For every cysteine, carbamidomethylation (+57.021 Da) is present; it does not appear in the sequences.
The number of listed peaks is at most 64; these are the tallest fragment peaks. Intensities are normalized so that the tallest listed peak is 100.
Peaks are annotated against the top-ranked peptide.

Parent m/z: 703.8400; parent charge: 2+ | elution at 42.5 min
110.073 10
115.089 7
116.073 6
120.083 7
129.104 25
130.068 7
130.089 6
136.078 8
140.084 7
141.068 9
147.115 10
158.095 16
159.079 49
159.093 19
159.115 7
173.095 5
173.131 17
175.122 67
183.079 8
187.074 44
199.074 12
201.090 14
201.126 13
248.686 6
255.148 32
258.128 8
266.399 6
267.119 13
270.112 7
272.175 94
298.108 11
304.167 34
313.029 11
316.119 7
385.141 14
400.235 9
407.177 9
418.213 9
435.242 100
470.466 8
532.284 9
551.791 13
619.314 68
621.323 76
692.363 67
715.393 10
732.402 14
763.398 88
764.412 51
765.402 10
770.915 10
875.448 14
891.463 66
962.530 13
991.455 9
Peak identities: 136.08 [imm. Y], 158.10 [y1-NH3], 159.08 [a2], 159.09 [imm. W], 173.10 [int(AE-CO)], 173.13 [int(SL-CO)], 175.12 [y1], 183.08 [int(AE-H2O)], 187.07 [b2], 201.09 [int(AE)], 201.13 [int(SL)], 255.15 [y2-NH3], 258.13 [int(AW)], 272.18 [y2], 298.11 [b3-H2O], 316.12 [b3], 385.14 [b4-H2O], 418.21 [y3-NH3], 435.24 [y3], 621.32 [y4], 692.36 [y5], 763.40 [y6], 891.46 [y7]
Ranked matches: {"DAESLQAAWYPR": "99%"}
Intensity explained: 66%
Source protein: 8-oxo-dGDP phosphatase NUDT18 (NUDT18, Q6ZVK8)
Residues: 136-147
Taxon: Homo sapiens
Measured neutral mass: 1405.665 Da
Stretches of unproven order: D1-A2, S4-L5

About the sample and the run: The specimen is from Homo sapiens. Fragmentation mode: HCD.